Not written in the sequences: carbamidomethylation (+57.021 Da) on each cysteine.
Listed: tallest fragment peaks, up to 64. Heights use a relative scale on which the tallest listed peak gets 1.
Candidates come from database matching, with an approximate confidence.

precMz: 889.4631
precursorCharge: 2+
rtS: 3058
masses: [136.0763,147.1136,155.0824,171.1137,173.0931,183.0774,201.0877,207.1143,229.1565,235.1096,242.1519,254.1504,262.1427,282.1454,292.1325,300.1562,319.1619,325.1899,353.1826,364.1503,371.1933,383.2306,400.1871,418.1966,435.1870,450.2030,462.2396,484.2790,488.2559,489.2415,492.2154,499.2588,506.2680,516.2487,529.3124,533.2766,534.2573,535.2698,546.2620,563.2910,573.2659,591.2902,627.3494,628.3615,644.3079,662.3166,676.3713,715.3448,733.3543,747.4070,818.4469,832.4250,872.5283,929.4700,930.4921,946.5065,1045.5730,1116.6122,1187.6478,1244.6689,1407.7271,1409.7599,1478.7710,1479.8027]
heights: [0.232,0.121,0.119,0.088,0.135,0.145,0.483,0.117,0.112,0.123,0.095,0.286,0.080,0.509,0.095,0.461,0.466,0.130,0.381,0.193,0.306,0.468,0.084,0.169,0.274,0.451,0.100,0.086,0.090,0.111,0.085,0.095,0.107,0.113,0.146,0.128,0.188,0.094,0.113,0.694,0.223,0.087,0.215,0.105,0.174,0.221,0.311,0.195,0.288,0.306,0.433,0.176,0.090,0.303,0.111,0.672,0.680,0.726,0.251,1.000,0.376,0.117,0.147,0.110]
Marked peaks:
  147.1136 y1
  262.1427 y2
  319.1619 y3
  450.2030 y4
  563.2910 y5
  676.3713 y6
  747.4070 y7
  818.4469 y8
  946.5065 y9
  1045.5730 y10
  1116.6122 y11
  1187.6478 y12
  1244.6689 y13
  1407.7271 y14
  1478.7710 y15
  201.0877 b2
  300.1562 b3
  371.1933 b4
  534.2573 b5
  662.3166 b7
  733.3543 b8
  832.4250 b9
  546.2620 y5-NH3
  929.4700 y9-NH3
  183.0774 b2-H2O
  282.1454 b3-H2O
  353.1826 b4-H2O
  516.2487 b5-H2O
  573.2659 b6-H2O
  644.3079 b7-H2O
  715.3448 b8-H2O
  173.0931 a2
  171.1137 int. AV
  207.1143 int. AY-CO
  235.1096 int. AY
  242.1519 int. AVA
  292.1325 int. AYG
  136.0763 immonium Y
Hits: {"EAVAYGAAVQAAILMGDK": "99%"}
PTMs: none | Formula: C78H128N20O25S | Monoisotopic mass: 1776.9080 Da | Backbone bonds with an ion: 16 of 17 | Residues the ladder does not order: E1-A2

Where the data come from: Biological source: Homo sapiens. Fragment ions were generated by HCD.